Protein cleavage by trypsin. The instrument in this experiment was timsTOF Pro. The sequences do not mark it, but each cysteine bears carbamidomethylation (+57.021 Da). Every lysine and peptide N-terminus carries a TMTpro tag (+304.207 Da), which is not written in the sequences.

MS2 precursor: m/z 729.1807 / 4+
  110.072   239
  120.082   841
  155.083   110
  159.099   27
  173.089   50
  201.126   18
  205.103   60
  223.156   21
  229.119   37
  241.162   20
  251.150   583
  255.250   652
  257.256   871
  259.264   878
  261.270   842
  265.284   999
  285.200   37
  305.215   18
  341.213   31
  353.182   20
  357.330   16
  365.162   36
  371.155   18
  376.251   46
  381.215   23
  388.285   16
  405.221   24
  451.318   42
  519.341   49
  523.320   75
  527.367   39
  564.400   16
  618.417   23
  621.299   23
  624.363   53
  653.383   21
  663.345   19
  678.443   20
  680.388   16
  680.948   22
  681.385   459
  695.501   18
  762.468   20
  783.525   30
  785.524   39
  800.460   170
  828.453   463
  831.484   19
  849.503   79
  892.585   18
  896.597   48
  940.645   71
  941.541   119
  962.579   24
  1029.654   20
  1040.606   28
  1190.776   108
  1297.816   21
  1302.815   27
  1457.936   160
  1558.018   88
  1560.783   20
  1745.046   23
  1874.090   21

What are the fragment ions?
110.072: immonium H | 120.082: immonium F | 305.215: tag ion | 371.155: internal DTPG | 376.251: b1 | 405.221: internal PGIH | 451.318: y1 | 523.320: b2 | 527.367: y4²⁺ | 624.363: b3 | 680.948: y7²⁺ | 681.385: b4 | 800.460: a5 | 828.453: b5 | 940.645: y3 | 941.541: b6 | 1040.606: b7 | 1190.776: y5 | 1457.936: y8 | 1745.046: y11 | 1874.090: y12

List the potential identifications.
* AFTGFIVEADTPGIHIGKK - 99%

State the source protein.
Medium-chain specific acyl-CoA dehydrogenase, mitochondrial (Acadm, A0A9J7F7Y3), residues 221 to 239.